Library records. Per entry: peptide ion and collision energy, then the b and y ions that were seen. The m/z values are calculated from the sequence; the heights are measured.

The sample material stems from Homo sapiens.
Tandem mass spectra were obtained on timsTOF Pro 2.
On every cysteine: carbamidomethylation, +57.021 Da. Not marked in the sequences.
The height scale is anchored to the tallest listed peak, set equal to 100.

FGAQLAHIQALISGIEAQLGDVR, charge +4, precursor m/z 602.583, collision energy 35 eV
274.187 37 y2+
389.214 15 y3+
404.193 17 b4+
446.236 19 y4+
483.761 34 b9++
517.277 26 b5+
519.280 75 b10++
559.320 100 y5+
575.822 9 b11++
588.314 8 b6+
632.364 34 b12++
675.880 19 b13++
687.378 55 y6+
704.391 18 b14++
725.373 21 b7+
758.416 35 y7+
838.457 20 b8+
860.973 16 b17++
887.458 46 y8+
910.505 7 y17++
966.516 11 b9+
1000.542 6 y9+
1002.565 15 y19++
1037.553 28 b10+
1057.564 4 y10+
1144.596 27 y11+
1150.637 17 b11+
1257.680 8 y12+
1263.721 13 b12+
1407.774 7 b14+

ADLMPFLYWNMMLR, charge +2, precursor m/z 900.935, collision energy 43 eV
288.203 7 y2+
300.155 100 b3+
419.243 16 y3+
431.196 26 b4+
528.249 15 b5+
550.284 35 y4+
664.327 38 y5+
675.317 15 b6+
788.401 18 b7+
850.406 95 y6+
951.464 11 b8+
1013.470 88 y7+
1126.554 36 y8+
1137.544 9 b9+
1251.587 3 b10+
1273.622 10 y9+
1370.675 43 y10+
1382.627 5 b11+
1501.715 4 y11+
1626.752 3 b13+

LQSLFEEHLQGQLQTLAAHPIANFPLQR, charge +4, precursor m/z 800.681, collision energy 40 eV
242.150 59 b2+
303.178 6 y2+
329.182 40 b3+
423.235 6 y7++
492.743 53 b8++
513.314 33 y4+
528.303 6 y9++
589.334 28 b5+
596.833 52 y10++
641.825 55 b11++
724.412 100 y13++
774.426 24 y6+
774.936 52 y14++
826.426 7 b14++
845.463 25 y7+
847.420 38 b7+
984.479 44 b8+
988.047 43 y18++
1004.529 33 b18++
1055.600 21 y9+
1108.619 6 y20++
1192.659 24 y10+
1263.696 37 y11+
1270.666 52 b23++
1282.643 6 b11+

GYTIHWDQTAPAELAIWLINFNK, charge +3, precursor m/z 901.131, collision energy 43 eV
522.267 34 y4+
524.303 73 y8++
551.751 75 b9++
572.283 39 b5+
587.270 53 b10++
635.351 100 y5+
735.836 45 b13++
748.435 45 y6+
758.362 46 b6+
792.378 63 b14++
827.897 51 b15++
873.389 34 b7+
934.515 75 y7+
1001.448 37 b8+
1047.599 14 y8+
1102.495 75 b9+
1118.636 19 y9+
1147.584 51 b20++
1173.532 26 b10+
1654.786 39 b15+

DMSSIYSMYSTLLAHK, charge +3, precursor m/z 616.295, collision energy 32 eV
247.075 43 b2+
284.172 59 y2+
334.107 46 b3+
355.209 72 y3+
468.293 65 y4+
581.377 48 y5+
657.332 100 y11++
682.425 53 y6+
697.286 48 b6+
713.874 72 y12++
757.390 62 y13++
769.457 64 y7+
784.318 35 b7+
800.906 28 y14++
932.520 31 y8+
1063.560 37 y9+
1150.593 50 y10+
1313.656 26 y11+

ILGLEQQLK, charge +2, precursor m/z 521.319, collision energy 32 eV
388.255 19 y3+
516.314 19 y4+
645.357 52 y5+
758.441 15 y6+
782.441 21 b7+
815.462 100 y7+
895.525 9 b8+
928.546 16 y8+

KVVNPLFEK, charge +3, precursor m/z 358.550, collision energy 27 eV
276.155 43 y2+
327.239 36 b3+
423.224 100 y3+
441.282 52 b4+
473.274 31 y8++
536.308 32 y4+
538.335 21 b5+
633.361 19 y5+
651.419 25 b6+

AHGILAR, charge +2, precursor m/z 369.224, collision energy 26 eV
246.156 12 y2+
266.125 23 b3+
359.240 100 y3+
379.209 9 b4+
472.324 92 y4+
492.293 8 b5+
529.346 1 y5+
563.330 11 b6+

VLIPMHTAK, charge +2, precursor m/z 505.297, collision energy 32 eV
319.198 43 y3+
423.297 47 b4+
456.257 51 y4+
587.297 72 y5+
684.350 100 y6+
797.434 43 y7+
863.481 30 b8+
910.518 30 y8+

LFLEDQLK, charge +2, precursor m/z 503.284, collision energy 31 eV
260.197 44 y2+
374.244 61 b3+
503.282 100 y4+
503.286 67 b4+
632.325 34 y5+
745.409 62 y6+
746.372 56 b6+
859.456 38 b7+
892.477 67 y7+

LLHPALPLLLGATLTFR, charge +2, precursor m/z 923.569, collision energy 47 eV
364.234 100 b3+
532.324 65 b5+
536.319 59 y4+
645.408 71 b6+
742.461 96 b7+
765.425 59 y7+
878.509 31 y8+
991.594 51 y9+
1201.730 21 y11+
1314.814 32 y12+
1385.851 18 y13+
1482.904 46 y14+

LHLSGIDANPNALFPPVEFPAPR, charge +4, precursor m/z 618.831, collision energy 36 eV
272.172 46 y2+
343.209 84 y3+
364.234 45 b3+
440.262 94 y4+
461.243 73 b9++
505.277 100 y9++
508.288 37 b5+
509.769 54 b10++
566.791 67 b11++
587.330 58 y5+
602.309 60 b12++
621.372 71 b6+
658.852 42 b13++
716.373 58 y6+
732.386 46 b14++
736.399 24 b7+
780.912 47 b15++
807.436 26 b8+
815.441 66 y7+
829.438 23 b16++
912.494 57 y8+
921.479 54 b9+
1009.547 56 y9+
1132.575 13 b11+
1156.615 40 y10+
1203.612 17 b12+
1316.696 28 b13+